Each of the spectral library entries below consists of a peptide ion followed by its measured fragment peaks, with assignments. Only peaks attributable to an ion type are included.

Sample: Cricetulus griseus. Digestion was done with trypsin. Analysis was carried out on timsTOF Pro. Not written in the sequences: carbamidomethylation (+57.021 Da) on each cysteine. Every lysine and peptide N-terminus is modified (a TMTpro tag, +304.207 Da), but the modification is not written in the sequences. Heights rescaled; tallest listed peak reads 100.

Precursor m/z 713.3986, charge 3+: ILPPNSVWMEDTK
[
531.382 : 100 "b2"
159.093 : 86 "W immonium"
418.299 : 27 "b1"
908.561 : 25 "b6-H2O"
667.393 : 21 "y3"
927.473 : 20 "y5"
796.436 : 19 "y4"
552.368 : 17 "y2"
451.323 : 13 "y1"
926.564 : 9 "b6"
1211.714 : 8 "b8"
1113.555 : 7 "y6"
628.430 : 6 "b3"
1025.626 : 6 "b7"
1007.631 : 5 "b7-H2O"
839.538 : 4 "b5"
909.460 : 4 "y5-H2O"
]
Estimated confidence: confident, 99%